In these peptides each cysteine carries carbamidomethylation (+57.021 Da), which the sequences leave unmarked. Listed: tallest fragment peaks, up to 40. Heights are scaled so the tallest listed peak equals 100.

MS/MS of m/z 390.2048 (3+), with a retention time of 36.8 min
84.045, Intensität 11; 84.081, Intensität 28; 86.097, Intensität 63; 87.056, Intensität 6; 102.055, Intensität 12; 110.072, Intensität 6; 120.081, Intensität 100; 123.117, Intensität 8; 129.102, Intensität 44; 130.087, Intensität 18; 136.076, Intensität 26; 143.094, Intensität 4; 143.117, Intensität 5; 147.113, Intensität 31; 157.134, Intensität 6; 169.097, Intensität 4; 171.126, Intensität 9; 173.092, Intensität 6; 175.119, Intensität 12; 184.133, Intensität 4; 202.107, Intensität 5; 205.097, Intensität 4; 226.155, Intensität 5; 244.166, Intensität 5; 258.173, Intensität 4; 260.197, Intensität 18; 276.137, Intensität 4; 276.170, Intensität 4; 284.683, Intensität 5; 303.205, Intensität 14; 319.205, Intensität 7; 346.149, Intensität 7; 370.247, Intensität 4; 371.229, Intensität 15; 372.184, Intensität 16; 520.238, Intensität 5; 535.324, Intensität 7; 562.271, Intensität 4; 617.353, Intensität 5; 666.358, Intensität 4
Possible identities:
1. FKDENFQLK | 99%
Modifications: none; Chemical formula: C54H81N13O16; Monoisotopic mass: 1167.5924 Da; Mass error: +0.1 ppm; Intensity explained: 67%; Neutral mass: 1167.593 Da
Peak annotations:
  84.045 Imm-E-H2O
  84.081 Imm-K-NH3
  86.097 Imm-L/I
  87.056 Imm-N
  102.055 Imm-E
  120.081 Imm-F
  129.102 y1-H2O+
  130.087 y1-NH3+
  147.113 y1+
  260.197 y2+
  276.170 b2+
  370.247 y3-H2O+
  371.229 y3-NH3+
  520.238 b4+
  535.324 y4+

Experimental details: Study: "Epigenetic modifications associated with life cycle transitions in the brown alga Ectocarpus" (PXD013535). The sample comes from Ectocarpus siliculosus. Conditions of this sample: strain: Ec32; material: histones from isolated nuclei; extract: acid-extracted histones, SDS-PAGE gel band, protease digest. Protein digestion was performed with trypsin. Spectra were recorded on Q Exactive HF-X using HCD fragmentation.